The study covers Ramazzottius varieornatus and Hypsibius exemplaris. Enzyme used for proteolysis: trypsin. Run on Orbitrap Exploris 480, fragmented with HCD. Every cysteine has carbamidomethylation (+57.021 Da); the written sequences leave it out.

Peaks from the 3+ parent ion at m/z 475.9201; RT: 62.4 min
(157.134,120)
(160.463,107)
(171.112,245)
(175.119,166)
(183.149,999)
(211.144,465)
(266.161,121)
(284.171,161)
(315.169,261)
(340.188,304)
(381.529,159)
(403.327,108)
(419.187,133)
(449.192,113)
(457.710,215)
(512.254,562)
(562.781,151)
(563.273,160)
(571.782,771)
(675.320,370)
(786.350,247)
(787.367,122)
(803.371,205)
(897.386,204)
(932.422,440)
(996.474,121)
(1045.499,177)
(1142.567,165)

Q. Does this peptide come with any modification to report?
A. No reportable modification.

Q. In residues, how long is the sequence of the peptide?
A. Residue count: 13.

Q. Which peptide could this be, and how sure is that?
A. LGLPLEQYGGNHK
Reliability: 99%

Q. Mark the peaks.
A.
171.112 → b2
183.149 → int LP-CO
211.144 → int LP
266.161 → y2-H2O
284.171 → y2
457.710 → y8-H2O++
512.254 → y5
562.781 → y10-H2O++
563.273 → y10-NH3++
571.782 → y10++
675.320 → y6
786.350 → y7-NH3
803.371 → y7
932.422 → y8
1045.499 → y9
1142.567 → b11

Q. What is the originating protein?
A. Secretory-abundant heat soluble protein 1 (SAHS1, J7MFT5, Ramazzottius varieornatus), residues 57 to 69.

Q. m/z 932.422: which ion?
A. m/z 932.422 is identified as y8, representing the last 8 residues (EQYGGNHK), charge 1+.

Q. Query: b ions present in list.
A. b2 and b11.